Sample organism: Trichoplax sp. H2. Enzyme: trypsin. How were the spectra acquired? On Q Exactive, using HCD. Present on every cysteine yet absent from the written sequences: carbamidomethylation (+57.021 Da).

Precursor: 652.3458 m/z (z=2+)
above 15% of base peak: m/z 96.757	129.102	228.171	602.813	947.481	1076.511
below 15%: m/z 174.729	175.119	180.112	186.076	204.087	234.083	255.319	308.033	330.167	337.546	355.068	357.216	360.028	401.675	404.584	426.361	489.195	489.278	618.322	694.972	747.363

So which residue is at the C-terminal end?
Residue: arginine (R).

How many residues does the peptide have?
It contains 11 residues.

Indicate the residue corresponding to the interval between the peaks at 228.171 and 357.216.
A gap of 129.045 fits glutamate (E), residue mass 129.043.

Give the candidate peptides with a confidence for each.
VKESLEEDAKR (0.99)

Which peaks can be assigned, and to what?
1076.511: y9+; 947.481: y8+; 228.171: b2+; 602.813: y10++; 357.216: b3+; 175.119: y1+; 489.278: y4+; 618.322: y5+; 747.363: y6+; 330.167: int ESL